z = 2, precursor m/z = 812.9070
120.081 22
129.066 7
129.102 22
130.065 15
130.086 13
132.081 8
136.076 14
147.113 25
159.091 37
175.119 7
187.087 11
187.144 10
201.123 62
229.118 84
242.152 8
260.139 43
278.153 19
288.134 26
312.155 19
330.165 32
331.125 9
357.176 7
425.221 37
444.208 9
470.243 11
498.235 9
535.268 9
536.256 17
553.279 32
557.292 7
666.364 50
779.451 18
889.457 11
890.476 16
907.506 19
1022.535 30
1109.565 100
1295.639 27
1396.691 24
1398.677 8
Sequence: VETWSDQILQFMK
How sure: 99%
Other candidates: none found
PTMs: none | Theoretical neutral mass: 1623.7967 Da | Mass error: +1.7 ppm | Bond coverage: 11 of 12 | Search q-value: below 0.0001
Annotation:
120.081 22 imm. F
129.066 7 n/a
129.102 22 y1-H2O
130.065 15 n/a
130.086 13 y1-NH3
132.081 8 n/a
136.076 14 n/a
147.113 25 y1
159.091 37 imm. W
175.119 7 n/a
187.087 11 n/a
187.144 10 n/a
201.123 62 a2
229.118 84 b2
242.152 8 internal QI
260.139 43 internal TW-CO
278.153 19 y2
288.134 26 internal TW
312.155 19 b3-H2O
330.165 32 b3
331.125 9 internal SDQ
357.176 7 internal DQI
425.221 37 y3
444.208 9 internal SDQI
470.243 11 n/a
498.235 9 b4-H2O
535.268 9 y4-H2O
536.256 17 y4-NH3
553.279 32 y4
557.292 7 n/a
666.364 50 y5
779.451 18 y6
889.457 11 n/a
890.476 16 y7-NH3
907.506 19 y7
1022.535 30 y8
1109.565 100 y9
1295.639 27 y10
1396.691 24 y11
1398.677 8 n/a

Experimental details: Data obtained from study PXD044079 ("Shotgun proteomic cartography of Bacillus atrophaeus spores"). The material is from Bacillus atrophaeus ATCC 9372. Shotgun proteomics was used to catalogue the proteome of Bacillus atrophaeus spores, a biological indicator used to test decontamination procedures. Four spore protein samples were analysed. The sample: strain: ATCC 9372; material: spores; extract: SDS-PAGE single band, trypsin digest. Proteolysis was carried out with trypsin. Data were collected on Q Exactive HF.